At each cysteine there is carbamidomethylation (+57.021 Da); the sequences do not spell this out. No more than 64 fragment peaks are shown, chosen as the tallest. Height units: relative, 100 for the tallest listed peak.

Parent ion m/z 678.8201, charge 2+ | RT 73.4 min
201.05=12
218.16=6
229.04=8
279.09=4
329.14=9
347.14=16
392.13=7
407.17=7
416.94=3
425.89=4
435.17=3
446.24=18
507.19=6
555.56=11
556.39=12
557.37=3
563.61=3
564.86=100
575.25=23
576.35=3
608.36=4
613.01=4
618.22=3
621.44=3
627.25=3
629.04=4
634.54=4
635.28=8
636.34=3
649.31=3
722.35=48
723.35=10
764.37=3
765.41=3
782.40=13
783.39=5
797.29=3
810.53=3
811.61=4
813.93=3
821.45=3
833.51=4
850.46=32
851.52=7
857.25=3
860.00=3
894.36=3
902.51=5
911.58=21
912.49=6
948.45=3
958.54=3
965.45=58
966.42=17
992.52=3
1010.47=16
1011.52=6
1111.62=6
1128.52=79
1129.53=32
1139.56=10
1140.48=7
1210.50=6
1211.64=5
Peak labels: y2 +AK (218.16); y3 +E (347.14); y4 +V (446.24); y5 +E (575.25); y6 +F (722.35); y7 +Q (850.46); y7^2 (425.89); y8 +D (965.45); y9 +Y (1128.52); y9^2 (564.86); y10^2 +I (621.44); b2 +DI (229.04); b3 +Y (392.13); b4 +D (507.19); b5 +Q (635.28); b6 +F (782.40); b8 +EV (1010.47); b9 +E (1139.56); b10 +A (1210.50); y3-H2O (329.14); y8-NH3 (948.45); b5-NH3 (618.22); b6-H2O (764.37); b7-NH3 (894.36); b8-H2O (992.52); a2 or y2-NH3 (201.05); y5 isotope (576.35); b5 isotope (636.34); y6 isotope (723.35); b6 isotope (783.39); y7 isotope (851.52); y8 isotope (966.42); b8 isotope (1011.52); y9 isotope (1129.53); b9 isotope (1140.48); b10 isotope (1211.64)
Possible peptides:
* DIYDQFEVEAK, 99%
Modified residues: none
Monoisotopic mass: 1355.6245 Da
Precursor mass error: +0.8 ppm
Backbone bonds with an ion: 10 of 10
Protein: Trigger factor (tig, Q601G9)
Residues: 345-355
Protein's organism: Mesomycoplasma hyopneumoniae
Observed mass: 1355.626 Da
Order not fixed by the main ion series: none

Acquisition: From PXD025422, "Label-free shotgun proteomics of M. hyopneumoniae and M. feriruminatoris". The study covers Mesomycoplasma hyopneumoniae 232 and Mycoplasma feriruminatoris. The sample: strain: 232; material: cells; medium: Hayflick medium without glucose with 0.5% sodium pyruvate; time: 48 h growth. Digestion protease: trypsin. The instrument was LTQ Orbitrap Velos, and the fragmentation method was CID. Fragment m/z values are accurate only to about 0.5.